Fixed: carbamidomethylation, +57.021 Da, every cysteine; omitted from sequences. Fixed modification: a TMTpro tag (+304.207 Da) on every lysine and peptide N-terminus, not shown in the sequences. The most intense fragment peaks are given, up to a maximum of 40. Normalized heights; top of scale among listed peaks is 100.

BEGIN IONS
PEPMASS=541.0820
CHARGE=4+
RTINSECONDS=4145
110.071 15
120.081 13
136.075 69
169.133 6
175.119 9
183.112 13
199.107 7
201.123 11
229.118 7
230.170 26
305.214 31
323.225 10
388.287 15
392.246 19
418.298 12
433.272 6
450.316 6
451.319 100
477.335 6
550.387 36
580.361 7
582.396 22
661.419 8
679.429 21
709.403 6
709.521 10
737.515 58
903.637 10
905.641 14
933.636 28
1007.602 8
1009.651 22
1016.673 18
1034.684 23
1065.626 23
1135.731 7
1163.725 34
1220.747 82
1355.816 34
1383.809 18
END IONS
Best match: KPVTEGYVEVK
Confidence in the match: almost certain, 99%
Mods: only the fixed ones
Elemental formula: C81[13C]21H168N16[15N]6O27
Calculated monoisotopic mass: 2160.2976 Da
Precursor mass error: +0.6 ppm
Share of listed intensity explained: 71%
Backbone bonds with an ion: 9 of 10
Protein's organism: Mus musculus
Stretches of unproven order: P2-V3
Ion assignments: y1 +K = 451.32 | y2 +V = 550.39 | y3 +E = 679.43 | b1 +K = 737.52 | b3 +PV = 933.64 | b4 +T = 1034.68 | b5 +E = 1163.73 | b6 +G = 1220.75 | b7 +Y = 1383.81 | y3-H2O = 661.42 | b4-H2O = 1016.67 | a1 = 709.52 | a3 = 905.64 | a5 = 1135.73 | a7 = 1355.82 | int VT-H2O = 183.11 | int VT = 201.12 | int VE = 229.12 | imm(Y) = 136.08 | cleaved tag = 305.21

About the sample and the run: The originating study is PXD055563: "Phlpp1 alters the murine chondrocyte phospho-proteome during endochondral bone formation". Origin (species): Mus musculus. The sample: material: chondrocytes; extract: total protein (unenriched); fraction: 10. Peptides were produced with trypsin as the protease. Measured on Orbitrap Fusion Lumos.